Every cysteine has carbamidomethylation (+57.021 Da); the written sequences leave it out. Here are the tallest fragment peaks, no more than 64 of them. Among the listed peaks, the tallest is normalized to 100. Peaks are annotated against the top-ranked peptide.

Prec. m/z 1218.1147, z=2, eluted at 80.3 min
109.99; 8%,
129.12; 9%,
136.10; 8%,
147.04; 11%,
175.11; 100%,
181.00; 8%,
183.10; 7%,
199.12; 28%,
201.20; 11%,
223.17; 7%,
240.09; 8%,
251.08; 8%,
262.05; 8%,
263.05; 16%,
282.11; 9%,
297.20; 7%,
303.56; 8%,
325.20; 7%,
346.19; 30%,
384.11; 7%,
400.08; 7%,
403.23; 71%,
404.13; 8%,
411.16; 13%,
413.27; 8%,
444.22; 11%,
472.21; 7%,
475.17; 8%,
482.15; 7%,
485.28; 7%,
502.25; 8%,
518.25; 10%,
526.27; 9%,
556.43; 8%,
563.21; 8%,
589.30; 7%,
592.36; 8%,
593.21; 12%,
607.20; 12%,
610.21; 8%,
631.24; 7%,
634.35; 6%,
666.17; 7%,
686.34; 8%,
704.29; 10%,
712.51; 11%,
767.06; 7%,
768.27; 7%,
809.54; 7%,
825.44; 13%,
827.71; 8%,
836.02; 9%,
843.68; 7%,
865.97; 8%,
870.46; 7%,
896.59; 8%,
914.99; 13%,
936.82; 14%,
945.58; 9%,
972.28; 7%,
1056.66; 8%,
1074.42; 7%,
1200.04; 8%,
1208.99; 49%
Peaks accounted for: 175.11 y1; 403.23 y3; 518.25 y4; 631.24 y5; 945.58 y8; 1074.42 y9; 914.99 y16++; 199.12 b2; 346.19 b3; 607.20 b5; 704.29 b6; 181.00 b2-H2O; 475.17 b4-H2O; 589.30 b5-H2O; 686.34 b6-H2O; 1208.99 precursor-H2O++; 404.13 y3 M+1
Interpretation: [Acetyl]-VGFFNPIASEKEEGTRLDLDR, probability 0.90
Modified residues: acetylation on the N-terminus
Chemical formula: C107H167N29O36
Monoisotopic mass: 2434.2129 Da
Precursor mass error: +0.8 ppm
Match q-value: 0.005
Observed mass: 2434.215 Da

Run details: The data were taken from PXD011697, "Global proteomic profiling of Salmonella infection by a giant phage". organism=Salmonella phage SPN3US. Sample details: material: cells; medium: M9CA medium with glucose. enzyme=trypsin. Mass spectrometer used: Orbitrap Fusion Lumos. Fragment m/z values are accurate only to about 0.5.